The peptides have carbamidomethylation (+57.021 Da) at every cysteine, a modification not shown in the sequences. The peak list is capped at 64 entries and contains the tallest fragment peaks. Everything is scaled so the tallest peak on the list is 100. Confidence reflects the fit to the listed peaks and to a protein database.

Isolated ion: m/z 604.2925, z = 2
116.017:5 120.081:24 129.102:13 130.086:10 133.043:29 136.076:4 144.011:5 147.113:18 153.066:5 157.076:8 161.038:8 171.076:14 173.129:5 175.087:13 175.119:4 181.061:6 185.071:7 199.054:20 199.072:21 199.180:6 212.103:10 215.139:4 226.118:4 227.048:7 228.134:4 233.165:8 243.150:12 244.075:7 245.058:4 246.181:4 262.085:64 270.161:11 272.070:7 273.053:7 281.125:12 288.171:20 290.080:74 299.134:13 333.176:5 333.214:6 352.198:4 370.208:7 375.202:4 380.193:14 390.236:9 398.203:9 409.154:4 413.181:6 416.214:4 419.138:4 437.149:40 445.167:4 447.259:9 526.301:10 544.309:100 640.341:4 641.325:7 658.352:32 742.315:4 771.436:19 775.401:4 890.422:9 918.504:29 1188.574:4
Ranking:
* CEFLNPGGSVK (high)
Modified residues: only the fixed ones; Theoretical neutral mass: 1206.5703 Da; Error: +0.1 ppm; Explained intensity: 66%
Peak assignments:
mz,ion
544.309,y6
290.080,b2
262.085,a2
437.149,b3
658.352,y7
133.043,a1
918.504,y9
120.081,imm F
771.436,y8
147.113,y1
299.134,int(PGGS)
129.102,y1-18
212.103,int(NP)
130.086,y1-17
526.301,y6-18
398.203,int(PGGSV)
447.259,y5
390.236,y4
272.070,b2-18
641.325,y7-17
333.214,y3
228.134,int(LN)
375.202,int(FLN)
409.154,a3
246.181,y2
419.138,b3-18
640.341,y7-18

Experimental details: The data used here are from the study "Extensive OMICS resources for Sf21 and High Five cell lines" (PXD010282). The study's record names Spodoptera frugiperda and Trichoplusia ni. Sample conditions: strain: Sf21; material: cells; extract: tryptic peptides, high pH reversed-phase prefractionated; method: MaxQuant Andromeda peak list, HCD FTMS. Digestion: trypsin. Fragment m/z values are singly charged equivalents where a charge could be assigned, and as recorded otherwise.